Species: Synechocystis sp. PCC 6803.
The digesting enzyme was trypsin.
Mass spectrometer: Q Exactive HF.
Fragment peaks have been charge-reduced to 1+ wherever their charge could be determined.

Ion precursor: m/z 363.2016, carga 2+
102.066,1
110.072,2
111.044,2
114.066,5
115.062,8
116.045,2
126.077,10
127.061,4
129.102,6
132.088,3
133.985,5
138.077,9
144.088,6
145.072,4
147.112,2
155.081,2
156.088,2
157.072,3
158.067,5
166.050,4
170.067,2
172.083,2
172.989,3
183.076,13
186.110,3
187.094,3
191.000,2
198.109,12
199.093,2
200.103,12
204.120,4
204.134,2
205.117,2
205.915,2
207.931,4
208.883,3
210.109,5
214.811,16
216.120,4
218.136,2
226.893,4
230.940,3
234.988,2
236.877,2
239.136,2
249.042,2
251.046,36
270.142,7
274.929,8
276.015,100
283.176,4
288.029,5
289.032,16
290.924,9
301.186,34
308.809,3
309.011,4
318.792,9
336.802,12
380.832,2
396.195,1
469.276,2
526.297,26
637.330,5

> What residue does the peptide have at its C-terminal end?
Lysine (K)

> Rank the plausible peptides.
AQGPAPGK [0.98]

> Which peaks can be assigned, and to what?
147.11 -> y1 | 204.13 -> y2 | 301.19 -> y3 | 469.28 -> y5 | 526.30 -> y6 | 200.10 -> b2 | 129.10 -> y1-18 | 283.18 -> y3-18 | 637.33 -> y7-17 | 183.08 -> b2-17

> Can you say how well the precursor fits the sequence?
The error is +2.6 ppm relative to the theoretical m/z of 363.2007.

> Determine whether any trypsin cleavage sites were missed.
No missed cleavages.